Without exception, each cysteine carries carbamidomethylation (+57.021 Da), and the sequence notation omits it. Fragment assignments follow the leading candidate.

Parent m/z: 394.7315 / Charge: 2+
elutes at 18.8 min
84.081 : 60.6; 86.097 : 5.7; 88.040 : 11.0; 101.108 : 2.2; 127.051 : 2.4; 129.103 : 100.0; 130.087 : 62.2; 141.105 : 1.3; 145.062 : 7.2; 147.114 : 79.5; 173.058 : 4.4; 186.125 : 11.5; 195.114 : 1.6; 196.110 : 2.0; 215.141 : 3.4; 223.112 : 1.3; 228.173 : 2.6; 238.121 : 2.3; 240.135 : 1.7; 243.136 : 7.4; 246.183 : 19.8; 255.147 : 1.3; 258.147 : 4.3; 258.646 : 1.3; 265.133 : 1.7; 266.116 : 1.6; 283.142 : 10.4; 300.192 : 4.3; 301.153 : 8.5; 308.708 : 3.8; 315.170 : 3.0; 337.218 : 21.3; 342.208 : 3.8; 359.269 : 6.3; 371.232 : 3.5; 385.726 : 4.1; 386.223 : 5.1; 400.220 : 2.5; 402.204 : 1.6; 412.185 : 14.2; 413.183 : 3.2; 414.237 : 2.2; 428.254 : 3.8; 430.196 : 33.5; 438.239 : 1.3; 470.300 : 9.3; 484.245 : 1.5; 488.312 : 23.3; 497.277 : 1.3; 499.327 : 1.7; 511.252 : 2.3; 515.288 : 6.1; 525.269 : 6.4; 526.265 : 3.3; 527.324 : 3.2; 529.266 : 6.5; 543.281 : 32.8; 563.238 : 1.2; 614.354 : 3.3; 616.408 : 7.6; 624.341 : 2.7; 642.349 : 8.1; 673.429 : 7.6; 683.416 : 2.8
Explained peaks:
84.081 imm K-NH3
86.097 imm L/I
88.040 a1
101.108 imm K
129.103 y1-H2O
130.087 y1-NH3
145.062 a2
147.114 y1
173.058 b2
186.125 int. GK
215.141 int. EI-CO
228.173 y2-H2O
240.135 int. KE-H2O
243.136 int. EI
246.183 y2
258.147 int. KE
283.142 b3-H2O
300.192 y5-NH3(2+)
301.153 b3
308.708 y5(2+)
315.170 int. GKE
337.218 y6(2+)
342.208 int. EIV
359.269 y3
371.232 int. KEI
385.726 precursor-H2O(2+)
386.223 precursor-NH3(2+)
402.204 a4
412.185 b4-H2O
428.254 int. GKEI
430.196 b4
470.300 y4-H2O
488.312 y4
515.288 a5
525.269 b5-H2O
543.281 b5
614.354 a6
616.408 y5
624.341 b6-H2O
642.349 b6
673.429 y6
Top hit: DGKEIVK (high, 99%)
Modifications: none
Elemental formula: C34H61N9O12
Precursor mass error: +5.7 ppm
Explained intensity: 93%
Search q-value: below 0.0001
Observed mass: 787.448 Da
Residues whose order the peaks leave open: none

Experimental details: This sample is of Bombyx mori origin. Protease used: trypsin. Acquisition: HCD on Orbitrap Exploris 480.